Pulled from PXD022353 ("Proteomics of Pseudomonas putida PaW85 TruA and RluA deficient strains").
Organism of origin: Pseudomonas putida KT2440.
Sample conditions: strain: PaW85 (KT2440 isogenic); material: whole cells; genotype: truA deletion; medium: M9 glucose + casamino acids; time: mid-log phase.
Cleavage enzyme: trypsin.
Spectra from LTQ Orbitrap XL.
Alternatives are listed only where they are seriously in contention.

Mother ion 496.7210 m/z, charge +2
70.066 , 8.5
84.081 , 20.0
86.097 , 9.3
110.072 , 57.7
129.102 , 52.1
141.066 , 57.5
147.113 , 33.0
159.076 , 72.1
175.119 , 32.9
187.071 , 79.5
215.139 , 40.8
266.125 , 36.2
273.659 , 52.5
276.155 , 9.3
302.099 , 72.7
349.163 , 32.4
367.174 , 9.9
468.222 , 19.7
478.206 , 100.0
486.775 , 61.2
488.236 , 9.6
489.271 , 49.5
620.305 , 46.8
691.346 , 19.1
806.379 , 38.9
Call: ADDAMAAAQ[Deamidated]K (0.98)
Mods: deamidation on Q9 | Chemical formula: C39H65N11O17S | Observed mass: 991.427 Da | Order not fixed by the main ion series: A1-D2
Labelled peaks: 147.113 = y(1); 276.155 = y(2); 489.271 = y(5); 620.305 = y(6); 691.346 = y(7); 806.379 = y(8); 187.071 = b(2); 302.099 = b(3); 129.102 = y(1)-H2O; 159.076 = a(2); 84.081 = immonium K-NH3